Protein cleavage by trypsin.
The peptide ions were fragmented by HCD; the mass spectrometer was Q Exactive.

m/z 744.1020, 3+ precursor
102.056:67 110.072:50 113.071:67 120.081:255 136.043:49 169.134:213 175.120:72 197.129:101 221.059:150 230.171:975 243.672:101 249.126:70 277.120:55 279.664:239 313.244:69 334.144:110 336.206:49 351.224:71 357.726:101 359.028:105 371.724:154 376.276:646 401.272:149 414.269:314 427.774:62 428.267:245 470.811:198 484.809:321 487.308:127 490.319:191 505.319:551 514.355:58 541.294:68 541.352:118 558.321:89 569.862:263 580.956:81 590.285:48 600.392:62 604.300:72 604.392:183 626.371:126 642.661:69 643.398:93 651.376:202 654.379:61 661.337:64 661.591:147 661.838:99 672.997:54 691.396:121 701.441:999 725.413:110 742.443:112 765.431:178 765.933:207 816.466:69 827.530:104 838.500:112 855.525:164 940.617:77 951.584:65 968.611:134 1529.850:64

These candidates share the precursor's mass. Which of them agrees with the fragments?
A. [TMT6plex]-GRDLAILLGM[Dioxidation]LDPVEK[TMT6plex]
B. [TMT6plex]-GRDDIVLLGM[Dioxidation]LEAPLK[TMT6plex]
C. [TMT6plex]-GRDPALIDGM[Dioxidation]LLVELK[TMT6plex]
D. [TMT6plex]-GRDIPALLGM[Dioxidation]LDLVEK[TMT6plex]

Best fit: A

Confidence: 0.90
Interpreted peaks:
102.06,immonium E
169.13,internal PV-CO
197.13,internal PV
221.06,internal GM[Dioxidation]
230.17,tag ion
249.13,internal M[Dioxidation]L-CO
277.12,internal M[Dioxidation]L
279.66,b3++
334.14,internal LGM[Dioxidation]
336.21,b4++
351.22,y4++
371.72,b5++
376.28,y1
428.27,b6++
484.81,b7++
487.31,y2-H2O
505.32,y2
541.29,b3-NH3
541.35,b8++
558.32,b3
569.86,b9++
604.39,y3
651.38,b10++
654.38,b4-NH3
701.44,y4
725.41,b5-NH3
742.44,b5
765.43,b12++
765.93,b12++ isotope
816.47,y5
827.53,a6
838.50,b6-NH3
855.53,b6
940.62,a7
951.58,b7-NH3
968.61,b7
1529.85,b12